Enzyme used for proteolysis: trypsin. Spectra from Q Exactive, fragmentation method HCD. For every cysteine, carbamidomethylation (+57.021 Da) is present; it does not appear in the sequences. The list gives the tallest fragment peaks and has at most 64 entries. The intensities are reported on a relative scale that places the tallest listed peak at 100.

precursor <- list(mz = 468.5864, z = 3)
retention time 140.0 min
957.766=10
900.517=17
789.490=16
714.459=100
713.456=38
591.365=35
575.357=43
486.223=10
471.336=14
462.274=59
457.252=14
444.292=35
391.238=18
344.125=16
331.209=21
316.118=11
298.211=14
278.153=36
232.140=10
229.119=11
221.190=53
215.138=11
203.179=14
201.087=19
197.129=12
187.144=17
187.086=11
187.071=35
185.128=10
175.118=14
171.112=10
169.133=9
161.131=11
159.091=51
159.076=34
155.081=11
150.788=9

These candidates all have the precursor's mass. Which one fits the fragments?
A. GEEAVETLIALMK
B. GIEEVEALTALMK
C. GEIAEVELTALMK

GEEAVETLIALMK (A).

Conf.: 99%
Assignments: a2 = 159.08 | b2 = 187.07 | y2 = 278.15 | internal-LIA = 298.21 | b3 = 316.12 | y3 = 391.24 | y4 = 462.27 | b5 = 486.22 | y5 = 575.36 | y7 = 789.49 | y8-H2O = 900.52